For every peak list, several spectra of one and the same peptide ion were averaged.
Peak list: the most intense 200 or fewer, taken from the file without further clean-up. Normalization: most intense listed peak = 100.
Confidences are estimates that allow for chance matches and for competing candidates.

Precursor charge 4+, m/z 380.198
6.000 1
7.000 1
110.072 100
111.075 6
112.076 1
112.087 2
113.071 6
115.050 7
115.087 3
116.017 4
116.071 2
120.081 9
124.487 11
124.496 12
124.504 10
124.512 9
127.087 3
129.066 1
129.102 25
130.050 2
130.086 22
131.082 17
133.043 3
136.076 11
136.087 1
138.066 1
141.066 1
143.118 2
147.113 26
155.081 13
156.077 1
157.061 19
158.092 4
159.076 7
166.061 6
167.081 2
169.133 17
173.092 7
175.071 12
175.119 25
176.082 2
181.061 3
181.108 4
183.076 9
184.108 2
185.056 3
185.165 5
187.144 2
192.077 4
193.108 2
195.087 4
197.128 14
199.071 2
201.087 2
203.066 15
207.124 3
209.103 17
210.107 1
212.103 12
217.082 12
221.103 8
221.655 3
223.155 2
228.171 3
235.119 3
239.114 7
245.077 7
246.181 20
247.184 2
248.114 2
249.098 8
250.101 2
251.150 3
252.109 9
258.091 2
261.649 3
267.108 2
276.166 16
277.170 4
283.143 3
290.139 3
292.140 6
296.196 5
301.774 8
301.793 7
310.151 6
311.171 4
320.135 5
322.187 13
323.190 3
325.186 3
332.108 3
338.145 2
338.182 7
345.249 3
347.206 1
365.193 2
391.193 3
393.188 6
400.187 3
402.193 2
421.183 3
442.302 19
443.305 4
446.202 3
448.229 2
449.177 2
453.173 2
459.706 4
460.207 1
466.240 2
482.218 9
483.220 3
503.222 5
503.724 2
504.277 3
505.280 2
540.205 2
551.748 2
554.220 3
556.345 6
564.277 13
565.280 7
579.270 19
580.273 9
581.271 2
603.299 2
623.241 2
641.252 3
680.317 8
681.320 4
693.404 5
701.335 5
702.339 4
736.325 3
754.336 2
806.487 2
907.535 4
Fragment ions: immonium H (110.072) | immonium H isotope (111.075) | immonium H 2nd isotope (112.076) | y1-H2O (129.102) | y1-NH3 (130.086) | a2 (131.082) | b2-H2O (141.066) | y1 (147.113) | b2 (159.076) | y4 2+ (221.655) | y2-H2O (228.171) | y2 (246.181) | y2 isotope (247.184) | AHT-H2O internal (292.140) | PVV internal (296.196) | AHT internal (310.151) | NPV internal (311.171) | EAH-H2O internal (320.135) | SDE internal (332.108) | EAH internal (338.145) | y3 (345.249) | y6 2+ (347.206) | IHN internal (365.193) | y4 (442.302) | y4 isotope (443.305) | HNPV internal (448.229) | DEAH internal (453.173) | TIHN internal (466.240) | y5 (556.345) | y6 (693.404) | y7 (806.487) | y8 (907.535)
Best match: ASDEAHTIHNPVVK
P(correct): 99%
Competing matches: none
Modifications: none
Share of listed intensity explained: 35%
Order not fixed by the main ion series: A1-S2, D3-H6

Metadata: Sample species: Escherichia coli. Fragmentation | HCD.